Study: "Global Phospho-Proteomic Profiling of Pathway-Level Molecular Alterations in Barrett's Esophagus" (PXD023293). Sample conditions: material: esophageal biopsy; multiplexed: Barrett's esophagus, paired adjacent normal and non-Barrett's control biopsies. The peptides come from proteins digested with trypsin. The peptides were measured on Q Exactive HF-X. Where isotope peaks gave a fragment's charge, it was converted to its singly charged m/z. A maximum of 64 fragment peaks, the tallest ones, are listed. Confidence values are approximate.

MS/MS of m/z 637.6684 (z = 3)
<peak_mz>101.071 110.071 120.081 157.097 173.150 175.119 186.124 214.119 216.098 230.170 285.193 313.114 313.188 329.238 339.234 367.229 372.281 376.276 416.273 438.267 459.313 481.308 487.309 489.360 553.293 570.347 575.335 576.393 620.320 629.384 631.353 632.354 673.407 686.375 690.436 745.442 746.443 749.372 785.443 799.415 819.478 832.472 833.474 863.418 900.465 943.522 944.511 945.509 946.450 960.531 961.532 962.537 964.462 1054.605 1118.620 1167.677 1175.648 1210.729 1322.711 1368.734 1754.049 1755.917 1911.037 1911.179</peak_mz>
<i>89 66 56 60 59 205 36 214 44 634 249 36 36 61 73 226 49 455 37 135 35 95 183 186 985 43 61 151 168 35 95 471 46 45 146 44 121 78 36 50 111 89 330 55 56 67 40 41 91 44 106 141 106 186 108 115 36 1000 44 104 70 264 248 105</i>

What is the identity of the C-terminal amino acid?
Lysine (K)

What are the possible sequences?
1. (tmt)-VSAM(ox)DNTQENSLK(tmt), probability 0.99

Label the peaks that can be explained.
m/z 376.276: y1
m/z 489.360: y2
m/z 576.393: y3
m/z 690.436: y4
m/z 819.478: y5
m/z 329.238: b1
m/z 416.273: b2
m/z 487.309: b3
m/z 749.372: b5
m/z 863.418: b6
m/z 964.462: b7
m/z 673.407: y4-NH3
m/z 570.347: b4-CH4SO
m/z 799.415: b6-CH4SO
m/z 900.465: b7-CH4SO
m/z 946.450: b7-H2O
m/z 459.313: a3
m/z 101.071: immonium Q
m/z 230.170: whole tag

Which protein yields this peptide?
Isoform 2 of Band 4.1-like protein 1 (EPB41L1, Q9H4G0-2), residues 647 to 659.

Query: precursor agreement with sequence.
The m/z calculates to 637.6680, so the error is +0.7 ppm.

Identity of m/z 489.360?
The peak at m/z 489.360 is the ion y2, which here means the last 2 residues (LK), charge 1+.

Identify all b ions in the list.
b1, b2, b3, b5, b6 and b7.